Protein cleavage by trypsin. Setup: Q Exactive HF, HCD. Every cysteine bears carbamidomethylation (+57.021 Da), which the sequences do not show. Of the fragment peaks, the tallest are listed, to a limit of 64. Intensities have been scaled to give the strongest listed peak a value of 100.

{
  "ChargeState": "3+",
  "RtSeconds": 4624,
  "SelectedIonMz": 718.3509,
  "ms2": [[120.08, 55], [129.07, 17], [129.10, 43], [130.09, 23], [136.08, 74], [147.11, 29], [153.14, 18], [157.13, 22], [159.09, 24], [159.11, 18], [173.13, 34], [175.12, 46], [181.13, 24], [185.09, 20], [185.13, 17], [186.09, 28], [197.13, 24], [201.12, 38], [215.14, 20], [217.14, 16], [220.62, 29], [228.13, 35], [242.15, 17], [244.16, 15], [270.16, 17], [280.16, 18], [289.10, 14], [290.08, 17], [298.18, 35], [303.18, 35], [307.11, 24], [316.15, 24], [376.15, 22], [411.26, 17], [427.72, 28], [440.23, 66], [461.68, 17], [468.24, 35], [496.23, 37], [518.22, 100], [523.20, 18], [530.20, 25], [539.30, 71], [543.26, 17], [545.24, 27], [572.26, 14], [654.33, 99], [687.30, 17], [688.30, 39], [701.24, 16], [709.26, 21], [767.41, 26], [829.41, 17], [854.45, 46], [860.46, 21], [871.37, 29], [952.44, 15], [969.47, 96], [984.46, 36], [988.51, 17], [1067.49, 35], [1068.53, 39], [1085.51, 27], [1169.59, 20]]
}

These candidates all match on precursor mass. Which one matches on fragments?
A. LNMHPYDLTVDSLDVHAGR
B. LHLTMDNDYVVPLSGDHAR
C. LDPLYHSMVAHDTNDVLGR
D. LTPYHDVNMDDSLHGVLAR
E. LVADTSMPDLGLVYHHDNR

Final answer: A, LNMHPYDLTVDSLDVHAGR.

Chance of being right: 99%
Assigned peaks:
- 175.12: y1
- 303.18: y3
- 440.23: y4
- 220.62: y4^2
- 539.30: y5
- 270.16: y5^2
- 654.33: y6
- 767.41: y7
- 854.45: y8
- 427.72: y8^2
- 969.47: y9
- 1068.53: y10
- 1169.59: y11
- 829.41: y15^2
- 228.13: b2
- 496.23: b4
- 871.37: b7
- 984.46: b8
- 1085.51: b9
- 543.26: b9^2
- 952.44: y9-NH3
- 1067.49: b9-H2O
- 468.24: a4
- 129.07: int(AG)
- 173.13: int(TV-CO)
- 197.13: int(LT-H2O)
- 201.12: int(TV)
- 215.14: int(LT)
- 316.15: int(TVD)
- 376.15: int(PYD)
- 136.08: immonium Y